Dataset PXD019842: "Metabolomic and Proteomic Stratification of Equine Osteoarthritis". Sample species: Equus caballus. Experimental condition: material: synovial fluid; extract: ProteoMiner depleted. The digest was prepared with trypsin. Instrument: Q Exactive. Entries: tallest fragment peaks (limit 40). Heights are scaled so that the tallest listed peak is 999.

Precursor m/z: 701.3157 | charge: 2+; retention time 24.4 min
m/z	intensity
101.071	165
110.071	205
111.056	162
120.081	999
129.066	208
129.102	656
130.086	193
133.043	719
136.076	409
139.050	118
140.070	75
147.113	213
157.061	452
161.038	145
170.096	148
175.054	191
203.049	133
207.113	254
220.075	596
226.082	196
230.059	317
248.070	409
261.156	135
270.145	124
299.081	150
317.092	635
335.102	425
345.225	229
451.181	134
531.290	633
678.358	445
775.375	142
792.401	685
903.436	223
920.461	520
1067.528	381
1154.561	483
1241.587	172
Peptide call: C(+57.02)SSFQNFGERAV
Match confidence: confident, 99%
PTMs: carbamidomethylation on C1
Calculated monoisotopic mass: 1400.6143 Da
Precursor error: +1.8 ppm
Intensity explained: 66%
Bond coverage: 8 of 11
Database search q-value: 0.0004
Residues the ladder does not order: G8-E9, R10-V12
Assigned peaks: 101.071: immonium Q, 120.081: immonium F, 133.043: a1+, 220.075: a2+, 230.059: b2-H2O+, 248.070: b2+, 317.092: b3-H2O+, 335.102: b3+, 345.225: y3+, 531.290: y5+, 678.358: y6+, 775.375: y7-NH3+, 792.401: y7+, 903.436: y8-NH3+, 920.461: y8+, 1067.528: y9+, 1154.561: y10+, 1241.587: y11+